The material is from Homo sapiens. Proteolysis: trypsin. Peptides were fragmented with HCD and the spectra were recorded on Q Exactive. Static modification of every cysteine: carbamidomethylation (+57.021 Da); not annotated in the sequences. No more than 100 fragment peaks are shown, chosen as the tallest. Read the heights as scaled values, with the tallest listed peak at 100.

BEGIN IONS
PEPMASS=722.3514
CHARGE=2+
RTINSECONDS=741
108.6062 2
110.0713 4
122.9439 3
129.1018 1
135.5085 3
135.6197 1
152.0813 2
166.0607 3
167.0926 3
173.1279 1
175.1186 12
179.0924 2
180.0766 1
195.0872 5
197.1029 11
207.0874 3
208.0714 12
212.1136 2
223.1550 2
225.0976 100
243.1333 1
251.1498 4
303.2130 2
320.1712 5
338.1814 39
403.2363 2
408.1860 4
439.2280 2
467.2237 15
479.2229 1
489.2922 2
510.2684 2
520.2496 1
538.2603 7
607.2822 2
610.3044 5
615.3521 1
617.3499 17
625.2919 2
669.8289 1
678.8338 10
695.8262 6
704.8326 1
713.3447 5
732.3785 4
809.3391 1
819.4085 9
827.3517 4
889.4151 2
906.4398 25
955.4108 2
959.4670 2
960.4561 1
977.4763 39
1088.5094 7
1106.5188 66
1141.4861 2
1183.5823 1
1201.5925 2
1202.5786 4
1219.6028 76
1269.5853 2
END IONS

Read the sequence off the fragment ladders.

The neutral mass of the precursor (m/z 722.3514, 2+) is 1442.688 Da.

y series, C-terminal end first, starting from the mass of water plus a proton (19.018):
y1 175.1186: +156.1008 = R
y2 303.2130: +128.0944 = K
y3 489.2922: +186.0792 = W
y4 617.3499: +128.0577 = Q
y5 732.3785: +115.0286 = D
y6 819.4085: +87.0300 = S
y7 906.4398: +87.0313 = S
y8 977.4763: +71.0365 = A
y9 1106.5188: +129.0425 = E
y10 1219.6028: +113.0840 = L/I
The last y ion falls 224.09 short of MH+, which corresponds to maybe H + S; order not shown

With a proton (1.007) as the starting point, the b ladder from the N-terminus reads:
b2 225.0976: +224.0903 = maybe H + S; order not shown
b3 338.1814: +113.0838 = L/I
b4 467.2237: +129.0423 = E
b5 538.2603: +71.0366 = A
b6 625.2919: +87.0316 = S
b8 827.3517: +202.0598 = maybe A + M, or D + S; order not shown
b9 955.4108: +128.0591 = Q
b10 1141.4861: +186.0753 = W
b11 1269.5853: +128.0992 = K
From the final b ion to the full peptide (MH+, water subtracted): 156.10 = R

These steps get as far as <gap 224.0903>LEASSDQWKR, leaving the gaps open. Read L as L or I.

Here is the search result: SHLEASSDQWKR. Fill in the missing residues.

224.0903 Da is SH, whose residues add up to 224.091.
Its calculated mass is 1442.690 Da, and the precursor gives 1442.688.

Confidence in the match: 99%
Peak annotations: b(2) (225.0976), y(10) (1219.6028), y(9) (1106.5188), b(3) (338.1814), y(8) (977.4763), y(7) (906.4398), y(4) (617.3499), b(4) (467.2237), y(1) (175.1186), a(2) (197.1029), y(11)^2 (678.8338), y(6) (819.4085), b(5) (538.2603), y(9)-H2O (1088.5094), prec-H2O^2 (713.3447), b(3)-H2O (320.1712), y(10)^2 (610.3044), imm. H (110.0713), b(8) (827.3517), y(5) (732.3785), internal-HL (251.1498), y(10)-NH3 (1202.5786), b(2)-H2O (207.0874), y(10)-H2O (1201.5925), b(9) (955.4108), internal-HL-CO (223.1550), y(2) (303.2130), b(10) (1141.4861), b(6) (625.2919), y(3) (489.2922), y(7)-NH3 (889.4151), b(11) (1269.5853), b(6)-H2O (607.2822), a(4) (439.2280), a(5) (510.2684), y(8)-H2O (959.4670), b(5)-H2O (520.2496), y(8)-NH3 (960.4561), internal-LE (243.1333), y(11)-H2O^2 (669.8289), b(8)-H2O (809.3391)